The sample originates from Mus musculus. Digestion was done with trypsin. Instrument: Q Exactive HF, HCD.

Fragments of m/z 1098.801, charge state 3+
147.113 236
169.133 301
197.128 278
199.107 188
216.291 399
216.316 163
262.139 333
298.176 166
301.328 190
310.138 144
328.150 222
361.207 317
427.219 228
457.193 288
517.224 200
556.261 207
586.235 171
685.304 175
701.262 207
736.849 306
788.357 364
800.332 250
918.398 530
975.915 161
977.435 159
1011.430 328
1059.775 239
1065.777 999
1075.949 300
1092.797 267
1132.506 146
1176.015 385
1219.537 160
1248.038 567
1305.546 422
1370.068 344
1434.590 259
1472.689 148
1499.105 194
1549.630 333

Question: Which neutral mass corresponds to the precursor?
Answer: The expression (m/z − 1.00728) × 3 evaluates to 3293.381 Da.

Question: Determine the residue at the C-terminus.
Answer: K (lysine).

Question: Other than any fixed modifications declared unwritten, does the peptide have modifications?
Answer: No modifications to list.

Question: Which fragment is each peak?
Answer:
* 147.113 = y1
* 169.133 = a2
* 197.128 = b2
* 199.107 = PT internal
* 262.139 = y2
* 298.176 = b3
* 310.138 = PTE-H2O internal
* 328.150 = PTE internal
* 361.207 = y3
* 427.219 = b4
* 457.193 = PTEE internal
* 556.261 = b5
* 586.235 = PTEEE internal
* 685.304 = b6
* 701.262 = PTEEED internal
* 736.849 = y13(2+)
* 788.357 = y14(2+)
* 800.332 = b7
* 918.398 = y16(2+)
* 975.915 = y17(2+)
* 977.435 = y9
* 1011.430 = y18(2+)
* 1065.777 = y29(3+)
* 1075.949 = y19(2+)
* 1092.797 = precursor-H2O(3+)
* 1176.015 = y21(2+)
* 1219.537 = y22(2+)
* 1248.038 = y23(2+)
* 1305.546 = y24(2+)
* 1370.068 = y25(2+)
* 1434.590 = y26(2+)
* 1472.689 = y13
* 1499.105 = y27(2+)
* 1549.630 = y28(2+)

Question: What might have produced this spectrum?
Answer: {"VPTEEEDGSSLEADMECPNQRPTESSDVDK": "99%"}